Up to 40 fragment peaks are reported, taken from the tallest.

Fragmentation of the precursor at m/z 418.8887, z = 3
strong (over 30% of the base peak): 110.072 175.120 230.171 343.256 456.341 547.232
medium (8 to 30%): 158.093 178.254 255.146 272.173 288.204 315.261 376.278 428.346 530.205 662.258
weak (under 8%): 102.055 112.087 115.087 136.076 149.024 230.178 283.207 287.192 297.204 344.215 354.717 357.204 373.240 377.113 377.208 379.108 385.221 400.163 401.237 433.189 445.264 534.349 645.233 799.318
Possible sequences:
1. (tmt)-LLHDN(deam)C(cam)PR: confident, 98%
Modifications: a TMT 6/10/11-plex tag on the N-terminus, deamidation on N5 and carbamidomethylation on C6
Elemental formula: C50[13C]4H88N15[15N]O16S
Monoisotopic mass: 1253.6389 Da
Precursor mass error: +4.2 ppm
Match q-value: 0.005
Protein: Hydrogenase (NiFe) small subunit HydA (Dhaf_2743, B8FWF7)
Position in protein: 228-235
Protein's organism: Desulfitobacterium hafniense
Precursor neutral mass: 1253.644 Da
Annotation: 110.072 = imm. H | 112.087 = imm. R-NH3 | 158.093 = y1-NH3 | 175.120 = y1 | 230.171 = cleaved tag | 255.146 = y2-NH3 | 272.173 = y2 | 297.204 = b3++ | 315.261 = a1 | 343.256 = b1 | 354.717 = b4++ | 400.163 = y6++ | 428.346 = a2 | 456.341 = b2 | 530.205 = y4-NH3 | 547.232 = y4 | 645.233 = y5-NH3 | 662.258 = y5 | 799.318 = y6

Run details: The sample was taken from Desulfitobacterium hafniense DCB-2. Experimental condition: strain: DCB-2; material: cells; extract: OFF-Gel peptide fraction; fraction: 02. The proteins were cleaved with trypsin. The instrument was Orbitrap Fusion Lumos, and the fragmentation method was HCD.